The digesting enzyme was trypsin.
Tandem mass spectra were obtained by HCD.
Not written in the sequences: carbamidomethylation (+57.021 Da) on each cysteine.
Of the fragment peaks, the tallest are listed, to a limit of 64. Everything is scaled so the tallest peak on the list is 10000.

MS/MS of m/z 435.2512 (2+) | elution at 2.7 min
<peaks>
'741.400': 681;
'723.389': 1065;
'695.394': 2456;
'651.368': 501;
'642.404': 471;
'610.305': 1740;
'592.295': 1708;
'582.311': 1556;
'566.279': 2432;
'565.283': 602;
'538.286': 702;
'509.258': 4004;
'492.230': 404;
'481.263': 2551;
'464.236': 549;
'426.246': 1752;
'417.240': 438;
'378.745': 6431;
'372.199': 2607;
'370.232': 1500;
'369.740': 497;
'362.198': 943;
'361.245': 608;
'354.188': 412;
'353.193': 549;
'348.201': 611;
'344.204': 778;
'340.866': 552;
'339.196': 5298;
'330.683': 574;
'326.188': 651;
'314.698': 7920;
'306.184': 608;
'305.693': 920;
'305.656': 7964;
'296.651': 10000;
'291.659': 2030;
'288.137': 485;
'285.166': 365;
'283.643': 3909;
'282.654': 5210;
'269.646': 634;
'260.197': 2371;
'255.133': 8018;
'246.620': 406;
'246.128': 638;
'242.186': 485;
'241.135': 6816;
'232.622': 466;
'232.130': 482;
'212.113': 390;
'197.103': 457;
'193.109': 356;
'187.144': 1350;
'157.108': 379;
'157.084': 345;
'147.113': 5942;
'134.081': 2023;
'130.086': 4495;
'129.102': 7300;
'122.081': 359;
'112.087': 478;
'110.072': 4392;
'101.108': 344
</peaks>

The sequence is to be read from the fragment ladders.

The precursor at m/z 435.2512 with charge 2+ has a neutral mass of 868.488 Da.

y series (read from the C-terminus; start 19.018, water plus a proton):
y1 147.113: +128.095 = K
y2 260.197: +113.084 = L/I
y3 361.245: +101.048 = T
Subtracting the last y ion from MH+: 508.25 = an unassigned stretch

The b series is read from the N-terminus and starts from a proton (1.007):
b? 285.166: +284.159 = tentatively Q + R, order unknown
b? 372.199: +87.033 = S
b? 509.258: +137.059 = H
b? 610.305: +101.047 = T
b? 723.389: +113.084 = L/I
From the last b ion to the whole peptide (MH+, less water): 128.10 = K

Together the steps give <gap 284.159>SHTLK, with each open stretch written as its mass. Any L could be I.

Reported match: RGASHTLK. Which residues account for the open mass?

- RGA: calculated 284.160, observed 284.159
Its calculated mass is 868.488 Da, and the precursor gives 868.488.

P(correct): 0.99
Fragment assignments: 296.651: b6-H2O²⁺; 255.133: b5²⁺; 305.656: b6²⁺; 129.102: y1-H2O; 147.113: y1; 130.086: y1-NH3; 110.072: H immonium; 509.258: b5; 372.199: b4; 481.263: a5; 695.394: a7; 260.197: y2; 426.246: precursor-H2O²⁺; 610.305: b6; 592.295: b6-H2O; 582.311: a6; 723.389: b7; 362.198: b7²⁺; 344.204: a4; 246.128: b5-H2O²⁺; 361.245: y3; 353.193: b7-H2O²⁺; 242.186: y2-H2O; 112.087: R-NH3 immonium; 197.103: b2-NH3; 354.188: b4-H2O; 246.620: b5-NH3²⁺; 492.230: b5-NH3; 285.166: b3; 101.108: K immonium